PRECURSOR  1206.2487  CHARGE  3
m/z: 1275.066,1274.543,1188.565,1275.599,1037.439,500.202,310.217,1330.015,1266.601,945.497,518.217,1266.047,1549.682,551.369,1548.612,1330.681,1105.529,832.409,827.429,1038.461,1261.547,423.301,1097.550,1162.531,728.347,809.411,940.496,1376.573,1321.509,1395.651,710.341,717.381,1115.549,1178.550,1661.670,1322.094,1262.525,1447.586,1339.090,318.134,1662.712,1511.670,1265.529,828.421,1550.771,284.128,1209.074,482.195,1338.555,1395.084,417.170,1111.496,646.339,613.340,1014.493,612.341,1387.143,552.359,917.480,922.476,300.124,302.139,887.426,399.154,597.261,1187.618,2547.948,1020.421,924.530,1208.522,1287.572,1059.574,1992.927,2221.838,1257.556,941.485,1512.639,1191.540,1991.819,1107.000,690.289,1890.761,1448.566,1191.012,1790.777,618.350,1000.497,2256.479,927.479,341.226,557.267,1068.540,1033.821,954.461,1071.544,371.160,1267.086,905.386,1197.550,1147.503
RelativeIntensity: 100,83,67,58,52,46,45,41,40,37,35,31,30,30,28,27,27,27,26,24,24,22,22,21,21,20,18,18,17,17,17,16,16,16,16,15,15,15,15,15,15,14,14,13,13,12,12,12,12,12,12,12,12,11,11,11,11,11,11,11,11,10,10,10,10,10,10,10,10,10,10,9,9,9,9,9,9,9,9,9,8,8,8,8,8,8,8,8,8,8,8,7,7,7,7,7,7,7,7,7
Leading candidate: EATDTPIVIQPASATETTQ(+0.98)LTADSHPSYHTDGFN (0.50)
Peak labels: 284.13 b3-H2O; 302.14 b3; 310.22 PIV internal; 318.13 TDT internal; 399.15 b4-H2O; 417.17 b4; 423.30 PIVI internal; 500.20 b5-H2O; 518.22 b5; 597.26 b6-H2O; 690.29 y6; 710.34 b7-H2O; 728.35 b7; 809.41 b8-H2O; 827.43 b8; 922.48 b9-H2O; 940.50 b9; 1020.42 y9-NH3; 1037.44 y9; 1068.54 b10; 1147.50 y21(2+); 1191.01 y22(2+); 1261.55 y11; 1266.05 y24-H2O(2+); 1275.07 y24(2+); 1339.09 y25(2+); 1376.57 y12; 1387.14 y26-NH3(2+); 1395.65 y26(2+); 1447.59 y13; 1548.61 y14; 1790.78 y16

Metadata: The analysed material came from Homo sapiens. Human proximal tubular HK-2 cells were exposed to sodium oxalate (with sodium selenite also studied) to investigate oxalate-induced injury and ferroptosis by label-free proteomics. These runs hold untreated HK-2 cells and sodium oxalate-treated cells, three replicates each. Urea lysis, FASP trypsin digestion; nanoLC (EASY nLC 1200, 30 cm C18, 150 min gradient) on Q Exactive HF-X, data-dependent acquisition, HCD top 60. Recorded for this sample: strain: HK-2; material: cells; treatment: sodium oxalate. The peptides come from proteins digested with trypsin. Fragmentation was done with HCD.